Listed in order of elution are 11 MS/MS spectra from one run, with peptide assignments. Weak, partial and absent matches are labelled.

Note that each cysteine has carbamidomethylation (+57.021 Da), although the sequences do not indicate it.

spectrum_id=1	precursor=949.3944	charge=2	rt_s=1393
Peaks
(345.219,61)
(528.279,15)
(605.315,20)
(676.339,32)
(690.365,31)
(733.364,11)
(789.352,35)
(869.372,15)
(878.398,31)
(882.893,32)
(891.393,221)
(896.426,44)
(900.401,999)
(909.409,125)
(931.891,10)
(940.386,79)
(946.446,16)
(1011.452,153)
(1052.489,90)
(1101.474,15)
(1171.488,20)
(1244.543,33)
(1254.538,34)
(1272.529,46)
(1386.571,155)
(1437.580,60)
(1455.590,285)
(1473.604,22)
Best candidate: RAETFAGYDCTNS(ph)PTK, 80%; else RAETFAGYDCTNSPT(ph)K, 15%
Peak annotations (first sequence):
528.28  y5-H3PO4
676.34  b6
733.36  b7
789.35  y7-H3PO4
896.43  b8
900.40  prec-H3PO4 2+
940.39  prec-H2O 2+
1011.45  b9
1171.49  b10
1244.54  a11
1272.53  b11
1386.57  b12
1455.59  b13-H3PO4

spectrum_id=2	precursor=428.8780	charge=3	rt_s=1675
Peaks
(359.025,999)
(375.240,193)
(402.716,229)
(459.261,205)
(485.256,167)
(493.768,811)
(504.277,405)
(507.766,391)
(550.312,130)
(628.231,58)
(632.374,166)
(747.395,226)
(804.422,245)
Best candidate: SLS(ph)LGDKEISR, 95%
Elemental formula: C50H90N15O22P
Calculated monoisotopic mass: 1283.6122 Da
Precursor mass error: -0.1 ppm
Matched intensity: 62%
Peak annotations:
375.24  y3
402.72  y7 2+
459.26  y8 2+
493.77  y9-H3PO4 2+
504.28  y4
550.31  y10-H3PO4 2+
632.37  y5
747.40  y6
804.42  y7

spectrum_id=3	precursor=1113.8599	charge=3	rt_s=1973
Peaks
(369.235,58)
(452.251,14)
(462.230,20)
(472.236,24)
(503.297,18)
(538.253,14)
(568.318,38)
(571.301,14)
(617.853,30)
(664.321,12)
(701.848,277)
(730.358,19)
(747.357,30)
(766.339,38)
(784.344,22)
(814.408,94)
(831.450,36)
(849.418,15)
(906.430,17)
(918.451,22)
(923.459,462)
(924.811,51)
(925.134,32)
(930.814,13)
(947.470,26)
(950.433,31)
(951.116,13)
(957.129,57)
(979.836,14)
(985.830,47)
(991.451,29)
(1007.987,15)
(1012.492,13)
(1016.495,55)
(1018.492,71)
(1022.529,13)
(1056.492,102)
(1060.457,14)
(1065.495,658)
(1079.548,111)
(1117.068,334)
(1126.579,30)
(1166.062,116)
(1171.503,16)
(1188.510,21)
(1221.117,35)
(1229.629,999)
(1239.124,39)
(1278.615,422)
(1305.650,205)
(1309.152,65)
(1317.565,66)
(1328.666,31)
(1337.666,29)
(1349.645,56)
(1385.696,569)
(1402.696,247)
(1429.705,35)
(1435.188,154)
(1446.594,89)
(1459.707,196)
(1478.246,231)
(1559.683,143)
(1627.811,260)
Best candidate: GTEPSPGGTPQPSRPVS(ph)PAGPPEGVPEEAQPPR, 90%
Elemental formula: C140H220N41O52P
Calculated monoisotopic mass: 3338.5569 Da
Precursor mass error: +0.3 ppm
Matched intensity: 66%
Peak annotations:
462.23  y8 2+
568.32  y5
701.85  y13 2+
730.36  y14 2+
766.34  b9-H2O
784.34  b9
814.41  y16 2+
906.43  y8-NH3
923.46  y8
991.45  b11-H2O
1022.53  y9
1065.50  y20-NH3 2+
1079.55  y10
1117.07  y22-H3PO4 2+
1166.06  y22 2+
1229.63  y24-H3PO4 2+
1278.62  y24 2+
1305.65  y12
1349.65  b14
1402.70  y13
1459.71  y14
1627.81  y16

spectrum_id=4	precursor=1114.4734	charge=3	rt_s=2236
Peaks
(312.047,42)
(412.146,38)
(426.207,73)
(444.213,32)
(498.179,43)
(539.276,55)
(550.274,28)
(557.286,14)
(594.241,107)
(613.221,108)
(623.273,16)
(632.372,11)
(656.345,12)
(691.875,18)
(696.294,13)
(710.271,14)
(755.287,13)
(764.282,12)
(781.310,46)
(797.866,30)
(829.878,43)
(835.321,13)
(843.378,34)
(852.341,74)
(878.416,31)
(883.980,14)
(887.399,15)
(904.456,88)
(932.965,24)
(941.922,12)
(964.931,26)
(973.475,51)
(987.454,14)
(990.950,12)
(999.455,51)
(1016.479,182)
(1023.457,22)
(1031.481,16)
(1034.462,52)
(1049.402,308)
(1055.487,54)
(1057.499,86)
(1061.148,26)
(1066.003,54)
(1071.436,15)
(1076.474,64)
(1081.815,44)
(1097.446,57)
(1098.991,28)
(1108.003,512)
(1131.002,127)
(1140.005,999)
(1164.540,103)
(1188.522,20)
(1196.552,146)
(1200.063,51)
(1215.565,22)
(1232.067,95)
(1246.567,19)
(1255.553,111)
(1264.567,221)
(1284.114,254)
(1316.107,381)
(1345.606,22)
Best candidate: (ac)-S(ph)QGDSNPAAIPHAAEDIQGDDRWM(ox)SQHNR, 65%; else (ac)-SQGDS(ph)NPAAIPHAAEDIQGDDRWM(ox)SQHNR, 25%
Peak annotations (first sequence):
412.15  b4-H3PO4
613.22  b6-H3PO4
623.27  y9 2+
710.27  b7-H3PO4
781.31  b8-H3PO4
829.88  y13 2+
852.34  b9-H3PO4
887.40  y14 2+
1081.82  prec-H3PO4 3+
1097.45  b21-H2O 2+
1108.00  y19-CH4SO 2+
1131.00  y19-H2O 2+
1140.01  y19 2+
1196.55  y20 2+
1200.06  y21-CH4SO 2+
1232.07  y21 2+
1284.11  y23-CH4SO 2+
1316.11  y23 2+
1345.61  b25-H3PO4 2+

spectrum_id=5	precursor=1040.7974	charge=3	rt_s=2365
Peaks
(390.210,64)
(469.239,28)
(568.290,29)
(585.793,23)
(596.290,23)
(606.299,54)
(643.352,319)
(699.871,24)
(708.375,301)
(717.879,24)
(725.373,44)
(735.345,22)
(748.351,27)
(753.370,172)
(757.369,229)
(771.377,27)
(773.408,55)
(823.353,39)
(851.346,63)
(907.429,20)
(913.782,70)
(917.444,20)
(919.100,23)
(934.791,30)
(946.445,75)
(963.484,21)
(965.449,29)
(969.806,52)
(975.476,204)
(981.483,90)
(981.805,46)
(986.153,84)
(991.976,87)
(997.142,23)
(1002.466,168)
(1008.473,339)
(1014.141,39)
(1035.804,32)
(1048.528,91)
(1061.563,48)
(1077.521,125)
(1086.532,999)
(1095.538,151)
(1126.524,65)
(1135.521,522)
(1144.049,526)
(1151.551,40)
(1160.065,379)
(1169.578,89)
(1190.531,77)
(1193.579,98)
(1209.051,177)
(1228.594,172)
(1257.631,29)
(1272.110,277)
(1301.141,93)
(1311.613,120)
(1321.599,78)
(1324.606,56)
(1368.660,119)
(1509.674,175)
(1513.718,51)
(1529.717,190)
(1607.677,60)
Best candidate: ANT(ph)LSHFPIECQEPPQPARGS(ph)PGVSQR, 65%; else ANTLS(ph)HFPIECQEPPQPARGS(ph)PGVSQR, 20%
Peak annotations (first sequence):
390.21  y3
469.24  b5-H3PO4
596.29  y11 2+
606.30  b6-H3PO4
643.35  y6
708.38  y14-H3PO4 2+
748.35  y14-H2O 2+
753.37  b7-H3PO4
757.37  y14 2+
823.35  a7
851.35  b7
981.48  y18-H3PO4 2+
1086.53  y20-H3PO4 2+
1126.52  y20-H2O 2+
1135.52  y20 2+
1160.07  y21-H3PO4 2+
1190.53  b10
1209.05  y21 2+
1228.59  y22-H3PO4 2+
1272.11  y23-H3PO4 2+
1368.66  y24-H2O 2+
1509.67  b13-H3PO4
1513.72  y14
1607.68  b13

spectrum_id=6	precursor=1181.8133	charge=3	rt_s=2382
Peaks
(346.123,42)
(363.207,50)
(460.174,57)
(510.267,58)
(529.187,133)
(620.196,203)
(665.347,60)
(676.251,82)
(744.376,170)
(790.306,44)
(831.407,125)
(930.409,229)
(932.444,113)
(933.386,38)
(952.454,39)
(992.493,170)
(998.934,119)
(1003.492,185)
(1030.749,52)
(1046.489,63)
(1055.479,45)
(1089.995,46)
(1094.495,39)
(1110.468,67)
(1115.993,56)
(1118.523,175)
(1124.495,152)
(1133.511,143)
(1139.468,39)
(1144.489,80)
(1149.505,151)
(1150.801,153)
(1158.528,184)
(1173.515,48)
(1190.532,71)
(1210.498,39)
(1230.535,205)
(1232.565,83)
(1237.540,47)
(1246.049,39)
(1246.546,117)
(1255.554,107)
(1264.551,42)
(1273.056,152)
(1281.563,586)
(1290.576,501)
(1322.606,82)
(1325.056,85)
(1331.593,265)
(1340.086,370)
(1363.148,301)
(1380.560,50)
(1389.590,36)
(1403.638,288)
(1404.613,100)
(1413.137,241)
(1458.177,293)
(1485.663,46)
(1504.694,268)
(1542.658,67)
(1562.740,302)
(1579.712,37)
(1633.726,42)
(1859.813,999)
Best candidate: (ac)-SSENCFVAENSS(ph)LHPESGQENDATSPHFSTR, 85%; else (ac)-SSENCFVAENS(ph)SLHPESGQENDATSPHFSTR, 10%
Elemental formula: C142H212N43O60PS
Calculated monoisotopic mass: 3542.4318 Da
Precursor mass error: -3.9 ppm
Matched intensity: 42%
Peak annotations (first sequence):
346.12  b3
510.27  y4
620.20  b5
744.38  y6
831.41  y7
930.41  y17 2+
932.44  y8
998.93  y18 2+
1003.49  y9
1046.49  y19-H2O 2+
1055.48  y19 2+
1090.00  y20-H3PO4 2+
1118.52  y10
1133.51  y21-H3PO4 2+
1190.53  y22-H3PO4 2+
1232.57  y11
1290.58  y24-H3PO4 2+
1340.09  y25-H3PO4 2+
1380.56  y25-NH3 2+
1542.66  y27 2+
1633.73  y15
1859.81  y17

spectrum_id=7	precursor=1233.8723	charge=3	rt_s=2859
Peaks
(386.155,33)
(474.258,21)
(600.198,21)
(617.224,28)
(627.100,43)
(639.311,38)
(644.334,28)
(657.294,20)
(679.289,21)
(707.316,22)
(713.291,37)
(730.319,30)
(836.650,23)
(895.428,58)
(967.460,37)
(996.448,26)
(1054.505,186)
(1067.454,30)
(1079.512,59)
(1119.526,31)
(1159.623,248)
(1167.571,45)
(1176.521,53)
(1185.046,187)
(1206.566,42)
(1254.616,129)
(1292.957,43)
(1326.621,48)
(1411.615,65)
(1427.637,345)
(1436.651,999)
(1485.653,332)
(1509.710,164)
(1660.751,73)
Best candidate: ANEACALPFASTSS(ph)EGSNSADNIASLSAQQEAQHR, 15%; else ANEACALPFASTSSEGSNS(ph)ADNIASLSAQQEAQHR, 10%; else ANEACALPFASTS(ph)SEGSNSADNIASLSAQQEAQHR, 10%; else ANEACALPFASTSSEGS(ph)NSADNIASLSAQQEAQHR, 10%; else something else, 55%
Peak annotations (first sequence):
600.20  b6-NH3
617.22  b6
713.29  b7-NH3
730.32  b7
967.46  y8
1054.51  y9
1167.57  y10
1185.05  y23-H3PO4 2+
1254.62  y11
1436.65  y28-H3PO4 2+
1485.65  y28 2+

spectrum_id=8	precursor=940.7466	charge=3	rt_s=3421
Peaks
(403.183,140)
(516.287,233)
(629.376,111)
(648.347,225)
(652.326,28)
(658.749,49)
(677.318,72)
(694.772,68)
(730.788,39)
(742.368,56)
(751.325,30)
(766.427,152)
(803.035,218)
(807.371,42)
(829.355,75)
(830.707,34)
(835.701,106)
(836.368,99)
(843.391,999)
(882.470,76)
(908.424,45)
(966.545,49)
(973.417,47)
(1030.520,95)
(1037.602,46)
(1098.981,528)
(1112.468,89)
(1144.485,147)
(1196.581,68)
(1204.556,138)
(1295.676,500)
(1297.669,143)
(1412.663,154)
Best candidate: SLDPLGS(ph)EEEAEASEDDSLHLLGGGGR, 75%; else S(ph)LDPLGSEEEAEASEDDSLHLLGGGGR, 10%; else SLDPLGSEEEAEAS(ph)EDDSLHLLGGGGR, 5%
Peak annotations (first sequence):
516.29  y6
629.38  y7
652.33  b7-H3PO4
742.37  y15 2+
766.43  y8
966.55  y10
1098.98  y22-H3PO4 2+
1196.58  y12
1412.66  y14

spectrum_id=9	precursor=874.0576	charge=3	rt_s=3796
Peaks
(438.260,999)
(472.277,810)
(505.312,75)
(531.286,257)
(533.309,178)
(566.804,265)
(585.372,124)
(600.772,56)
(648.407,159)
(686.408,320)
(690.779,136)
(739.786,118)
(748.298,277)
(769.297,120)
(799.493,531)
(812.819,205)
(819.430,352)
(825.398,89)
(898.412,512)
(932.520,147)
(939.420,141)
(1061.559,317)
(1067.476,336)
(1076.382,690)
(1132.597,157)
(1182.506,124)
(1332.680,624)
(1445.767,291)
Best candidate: KTWMAQITTAIS(ph)CFTKS(ph)QETK, 15%; else KTWMAQITTAISCFT(ph)KS(ph)QETK, 10%; else KTWMAQITTAISCFTKS(ph)QET(ph)K, 10%; else KTWMAQITTAIS(ph)CFT(ph)KSQETK, 10%; else something else, 55%
Peak annotations (first sequence):
531.29  b9 2+
566.80  b10 2+
1061.56  b9
1132.60  b10

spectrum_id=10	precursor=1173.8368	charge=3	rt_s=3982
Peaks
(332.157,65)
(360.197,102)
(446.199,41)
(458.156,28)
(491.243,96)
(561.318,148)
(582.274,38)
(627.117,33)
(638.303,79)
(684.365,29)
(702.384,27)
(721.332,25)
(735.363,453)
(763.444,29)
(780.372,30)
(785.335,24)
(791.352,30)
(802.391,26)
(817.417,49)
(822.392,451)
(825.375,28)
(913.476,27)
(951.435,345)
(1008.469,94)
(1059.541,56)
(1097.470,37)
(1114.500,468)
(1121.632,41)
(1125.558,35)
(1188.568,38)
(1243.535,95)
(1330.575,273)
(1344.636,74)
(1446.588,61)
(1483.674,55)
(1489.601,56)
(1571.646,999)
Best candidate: EKPSFIDLETFNAGSDVGS(ph)DSEYESPFMGGAR, 80%; else something else, 20%
Peak annotations:
360.20  y4
491.24  y5
638.30  y6
684.37  b6-H2O
702.38  b6
735.36  y7
817.42  b7
822.39  y8
913.48  b8-NH3
951.44  y9
1059.54  b9
1097.47  y10-NH3
1114.50  y10
1243.54  y11
1330.58  y12
1571.65  y15-H3PO4

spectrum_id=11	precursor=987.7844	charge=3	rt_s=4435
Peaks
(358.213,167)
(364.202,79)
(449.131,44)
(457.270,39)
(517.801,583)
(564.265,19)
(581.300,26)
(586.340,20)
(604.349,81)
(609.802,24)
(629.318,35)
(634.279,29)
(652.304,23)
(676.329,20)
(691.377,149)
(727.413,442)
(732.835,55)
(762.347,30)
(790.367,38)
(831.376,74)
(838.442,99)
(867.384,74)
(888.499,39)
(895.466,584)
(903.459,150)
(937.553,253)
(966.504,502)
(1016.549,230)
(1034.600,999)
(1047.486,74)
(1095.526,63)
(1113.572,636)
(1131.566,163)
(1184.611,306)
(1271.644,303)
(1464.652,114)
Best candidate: LS(ph)YSDKNLIDSMDQSAFAGFSFVNPK, 50%; else LSYS(ph)DKNLIDSMDQSAFAGFSFVNPK, 45%
Peak annotations (first sequence):
358.21  y3
449.13  int(DSMD)
604.35  y5
609.80  b11-H3PO4 2+
676.33  b6-H3PO4
691.38  y6
732.84  b13-H3PO4 2+
790.37  b7-H3PO4
838.44  y7
895.47  y8
903.46  b8-H3PO4
966.50  y9
1016.55  b9-H3PO4
1113.57  y10
1131.57  b10-H3PO4
1184.61  y11
1271.64  y12
1464.65  b13-H3PO4

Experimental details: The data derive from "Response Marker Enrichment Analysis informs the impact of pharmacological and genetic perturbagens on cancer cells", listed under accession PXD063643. Sample organism: Homo sapiens. The proteins underwent trypsin digestion. MS/MS acquired on Q Exactive.